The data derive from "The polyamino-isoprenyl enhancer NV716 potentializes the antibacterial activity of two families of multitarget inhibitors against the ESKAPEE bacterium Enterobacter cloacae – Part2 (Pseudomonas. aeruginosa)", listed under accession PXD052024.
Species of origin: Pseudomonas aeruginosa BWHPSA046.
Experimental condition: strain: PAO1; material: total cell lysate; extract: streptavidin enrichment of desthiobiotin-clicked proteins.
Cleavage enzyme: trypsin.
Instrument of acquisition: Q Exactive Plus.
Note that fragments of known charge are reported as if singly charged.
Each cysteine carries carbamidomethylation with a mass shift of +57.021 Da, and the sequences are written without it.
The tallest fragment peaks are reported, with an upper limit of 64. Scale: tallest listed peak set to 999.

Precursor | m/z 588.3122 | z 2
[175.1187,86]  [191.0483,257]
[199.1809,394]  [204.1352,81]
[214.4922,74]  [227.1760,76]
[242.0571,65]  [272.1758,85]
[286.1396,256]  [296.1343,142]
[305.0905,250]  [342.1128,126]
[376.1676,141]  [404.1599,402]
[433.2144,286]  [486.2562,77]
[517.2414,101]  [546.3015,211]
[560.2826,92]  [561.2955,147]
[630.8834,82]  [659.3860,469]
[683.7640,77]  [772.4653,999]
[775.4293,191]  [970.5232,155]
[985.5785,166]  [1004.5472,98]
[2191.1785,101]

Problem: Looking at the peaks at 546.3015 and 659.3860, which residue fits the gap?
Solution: The gap comes to 113.0845. The residue that fits is leucine or isoleucine (L/I), residue mass 113.0841.

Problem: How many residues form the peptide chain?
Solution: 11 amino acid residues.

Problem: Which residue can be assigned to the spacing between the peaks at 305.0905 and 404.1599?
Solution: Gap 99.0694: valine (V), residue mass 99.0684.

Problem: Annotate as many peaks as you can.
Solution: 175.1187 y1, 433.2144 y5, 546.3015 y6, 659.3860 y7, 772.4653 y8, 985.5785 y10, 191.0483 b1, 305.0905 b2, 404.1599 b3, 517.2414 b4, 376.1676 a3, 199.1809 int LI-CO, 227.1760 int LI

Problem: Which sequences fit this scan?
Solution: [Carbamyl]-M[Oxidation]NVLIIGSGGR
Assignment confidence: probable

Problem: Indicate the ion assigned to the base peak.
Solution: That's y8 at m/z 772.4653, in other words the last 8 residues (LIIGSGGR), charge 1+.

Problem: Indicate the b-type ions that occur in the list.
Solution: b1, b2, b3 and b4.